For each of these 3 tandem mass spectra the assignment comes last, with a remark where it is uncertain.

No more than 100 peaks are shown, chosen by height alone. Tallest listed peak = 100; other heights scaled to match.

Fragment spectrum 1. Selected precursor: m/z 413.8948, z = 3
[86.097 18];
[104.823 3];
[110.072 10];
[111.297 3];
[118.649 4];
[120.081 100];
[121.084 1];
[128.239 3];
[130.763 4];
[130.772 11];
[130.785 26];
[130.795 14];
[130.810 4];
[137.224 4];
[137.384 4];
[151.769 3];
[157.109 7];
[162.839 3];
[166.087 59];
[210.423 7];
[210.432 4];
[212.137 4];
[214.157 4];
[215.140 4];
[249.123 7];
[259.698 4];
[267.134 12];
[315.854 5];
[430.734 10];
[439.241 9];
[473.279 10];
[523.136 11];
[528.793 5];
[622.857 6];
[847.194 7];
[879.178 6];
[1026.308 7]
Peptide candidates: {"RPANHRQLTF": "90%"}
Modifications: none | Monoisotopic mass: 1238.6632 Da | Cleavages seen: 4 of 9 | From protein: 26S proteasome non-ATPase regulatory subunit 13 (PSMD13, Q9UNM6) | Species: Homo sapiens
What each peak is: imm(F) at 120.081, y1 at 166.087, imm(L/I) at 86.097, y2 at 267.134, imm(H) at 110.072, b7^2 at 430.734, b4 at 439.241, y2-18 at 249.123, b9-18^2 at 528.793, int(LT) at 215.140, imm(F) M+1 at 121.084

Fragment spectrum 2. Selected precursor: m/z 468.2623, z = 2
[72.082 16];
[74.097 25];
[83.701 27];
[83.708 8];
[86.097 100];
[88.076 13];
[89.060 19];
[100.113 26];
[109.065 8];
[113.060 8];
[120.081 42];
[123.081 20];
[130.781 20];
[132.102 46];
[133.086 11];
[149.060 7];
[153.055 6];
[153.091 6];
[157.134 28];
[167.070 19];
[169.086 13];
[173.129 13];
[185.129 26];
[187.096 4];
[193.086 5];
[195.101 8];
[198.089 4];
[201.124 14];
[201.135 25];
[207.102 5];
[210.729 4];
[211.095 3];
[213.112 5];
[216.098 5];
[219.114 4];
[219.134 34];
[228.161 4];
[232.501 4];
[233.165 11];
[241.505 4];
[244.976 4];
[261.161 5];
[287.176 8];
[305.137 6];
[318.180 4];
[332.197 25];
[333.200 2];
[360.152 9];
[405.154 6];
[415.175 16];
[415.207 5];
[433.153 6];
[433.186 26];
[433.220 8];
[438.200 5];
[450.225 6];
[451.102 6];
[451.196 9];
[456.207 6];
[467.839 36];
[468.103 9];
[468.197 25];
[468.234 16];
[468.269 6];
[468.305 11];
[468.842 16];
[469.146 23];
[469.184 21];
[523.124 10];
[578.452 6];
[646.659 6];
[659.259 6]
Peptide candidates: no reliable match

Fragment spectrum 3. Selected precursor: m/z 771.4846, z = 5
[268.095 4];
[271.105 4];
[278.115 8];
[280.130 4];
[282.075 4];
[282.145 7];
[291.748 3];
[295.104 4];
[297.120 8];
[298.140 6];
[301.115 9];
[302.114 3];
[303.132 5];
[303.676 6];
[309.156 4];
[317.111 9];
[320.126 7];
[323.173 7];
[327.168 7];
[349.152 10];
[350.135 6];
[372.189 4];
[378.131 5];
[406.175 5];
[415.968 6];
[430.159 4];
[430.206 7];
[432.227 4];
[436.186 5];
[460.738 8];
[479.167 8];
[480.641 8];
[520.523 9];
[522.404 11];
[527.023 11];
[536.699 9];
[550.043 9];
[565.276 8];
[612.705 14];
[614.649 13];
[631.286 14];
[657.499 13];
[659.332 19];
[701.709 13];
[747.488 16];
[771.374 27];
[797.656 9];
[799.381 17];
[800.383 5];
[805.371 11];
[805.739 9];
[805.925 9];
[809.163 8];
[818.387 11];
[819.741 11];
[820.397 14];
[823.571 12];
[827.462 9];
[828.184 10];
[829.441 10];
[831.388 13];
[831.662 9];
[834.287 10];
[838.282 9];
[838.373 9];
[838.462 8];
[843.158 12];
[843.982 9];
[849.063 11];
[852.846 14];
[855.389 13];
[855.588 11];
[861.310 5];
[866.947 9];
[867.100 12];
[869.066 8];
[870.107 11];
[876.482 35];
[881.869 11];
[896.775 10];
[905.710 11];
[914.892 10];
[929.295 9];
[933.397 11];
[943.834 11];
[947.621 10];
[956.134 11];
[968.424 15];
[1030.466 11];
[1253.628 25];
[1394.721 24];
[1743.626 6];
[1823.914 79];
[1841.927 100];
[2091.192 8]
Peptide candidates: none found

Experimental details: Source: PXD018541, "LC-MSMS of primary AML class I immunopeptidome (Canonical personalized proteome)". Material from Homo sapiens was analysed. Digestion: none; peptides measured without protease treatment. The instrument in this experiment was Q Exactive HF.